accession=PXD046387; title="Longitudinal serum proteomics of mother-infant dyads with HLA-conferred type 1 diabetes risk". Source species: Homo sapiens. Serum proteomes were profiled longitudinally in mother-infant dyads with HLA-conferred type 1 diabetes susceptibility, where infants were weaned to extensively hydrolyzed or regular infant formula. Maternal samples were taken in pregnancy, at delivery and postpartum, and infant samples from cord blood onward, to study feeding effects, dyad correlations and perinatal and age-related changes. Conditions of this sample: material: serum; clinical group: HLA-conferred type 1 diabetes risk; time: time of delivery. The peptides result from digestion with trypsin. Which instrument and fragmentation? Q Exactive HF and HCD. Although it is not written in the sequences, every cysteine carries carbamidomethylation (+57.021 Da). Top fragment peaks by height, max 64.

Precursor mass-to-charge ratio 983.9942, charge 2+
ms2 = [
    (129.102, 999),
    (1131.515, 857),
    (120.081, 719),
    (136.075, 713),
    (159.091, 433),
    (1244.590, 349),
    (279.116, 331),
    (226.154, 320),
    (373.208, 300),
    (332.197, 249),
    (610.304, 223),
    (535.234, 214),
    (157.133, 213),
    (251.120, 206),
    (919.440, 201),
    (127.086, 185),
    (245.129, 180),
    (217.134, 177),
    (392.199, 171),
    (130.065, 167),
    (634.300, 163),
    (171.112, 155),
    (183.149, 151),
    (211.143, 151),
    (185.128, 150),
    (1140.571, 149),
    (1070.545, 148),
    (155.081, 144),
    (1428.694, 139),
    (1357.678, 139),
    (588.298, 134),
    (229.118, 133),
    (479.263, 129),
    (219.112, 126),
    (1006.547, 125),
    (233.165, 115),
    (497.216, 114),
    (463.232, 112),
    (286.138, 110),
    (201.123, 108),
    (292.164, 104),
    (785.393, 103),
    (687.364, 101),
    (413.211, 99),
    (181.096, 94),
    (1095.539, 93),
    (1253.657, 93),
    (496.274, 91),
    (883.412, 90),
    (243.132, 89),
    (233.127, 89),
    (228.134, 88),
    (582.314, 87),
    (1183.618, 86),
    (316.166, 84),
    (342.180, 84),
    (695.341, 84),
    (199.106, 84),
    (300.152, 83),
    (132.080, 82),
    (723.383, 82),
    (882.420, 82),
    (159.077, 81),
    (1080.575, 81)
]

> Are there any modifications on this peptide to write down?
None.

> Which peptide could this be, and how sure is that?
MFIFAILPDGEVVGDSEK
Reliability: firm
Close rivals: none

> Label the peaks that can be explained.
- y5, 535.234
- y6, 634.300
- y9, 919.440
- y11, 1131.515
- y12, 1244.590
- y13, 1357.678
- y14, 1428.694
- b2, 279.116
- b3, 392.199
- b5, 610.304
- b6, 723.383
- y1-H2O, 129.102
- a2, 251.120
- internal GEV, 286.138
- internal IFA, 332.197
- internal FIFA, 479.263
- Imm-F, 120.081

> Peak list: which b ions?
b2, b3, b5 and b6.

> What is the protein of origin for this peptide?
Pregnancy zone protein (PZP, P20742), residues 536 to 553.

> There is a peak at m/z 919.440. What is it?
m/z 919.440 corresponds to y9, i.e. the last 9 residues (GEVVGDSEK), charge 1+.

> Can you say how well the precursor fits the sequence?
theoretical_mz=983.9952; error=-1.0 ppm.